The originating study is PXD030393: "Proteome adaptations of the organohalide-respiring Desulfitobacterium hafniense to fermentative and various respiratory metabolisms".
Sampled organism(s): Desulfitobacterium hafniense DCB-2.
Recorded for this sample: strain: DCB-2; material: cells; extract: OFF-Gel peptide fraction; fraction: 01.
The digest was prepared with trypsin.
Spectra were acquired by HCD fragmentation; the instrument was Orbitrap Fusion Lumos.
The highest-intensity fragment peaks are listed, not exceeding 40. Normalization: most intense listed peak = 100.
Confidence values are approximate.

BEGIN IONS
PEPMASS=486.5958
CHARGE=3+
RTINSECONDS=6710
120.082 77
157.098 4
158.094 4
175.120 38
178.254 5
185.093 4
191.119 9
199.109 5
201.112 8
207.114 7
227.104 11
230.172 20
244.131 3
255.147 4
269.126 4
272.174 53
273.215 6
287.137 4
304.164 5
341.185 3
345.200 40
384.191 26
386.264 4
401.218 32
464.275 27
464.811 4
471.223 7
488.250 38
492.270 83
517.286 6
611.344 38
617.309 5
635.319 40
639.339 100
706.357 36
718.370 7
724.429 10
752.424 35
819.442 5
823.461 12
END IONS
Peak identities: {"y1": 175.120, "y2": 304.164, "y3": 401.218, "y3(2+)": 201.112, "y4": 488.250, "y5": 635.319, "y6": 706.357, "y7": 819.442, "b1": 345.200, "b2": 492.270, "b3": 639.339, "b4": 752.424, "b5": 823.461, "y1-NH3": 158.094, "y2-NH3": 287.137, "y3-NH3": 384.191, "y4-NH3": 471.223, "y5-H2O": 617.309, "a2": 464.275, "a3": 611.344, "a4": 724.429, "int. SP-CO": 157.098, "int. SP": 185.093, "int. PE-CO": 199.109, "int. PE": 227.104, "Imm-F": 120.082, "cleaved tag": 230.172}
Likeliest peptide: [TMT6plex]-DFFLAFSPER, firm
Modifications: a TMT 6/10/11-plex tag on the N-terminus; Calculated mass: 1456.7554 Da; Precursor error: +7.0 ppm; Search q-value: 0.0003; Protein: Nucleotide sugar dehydrogenase (Dhaf_4504, B8FWK7)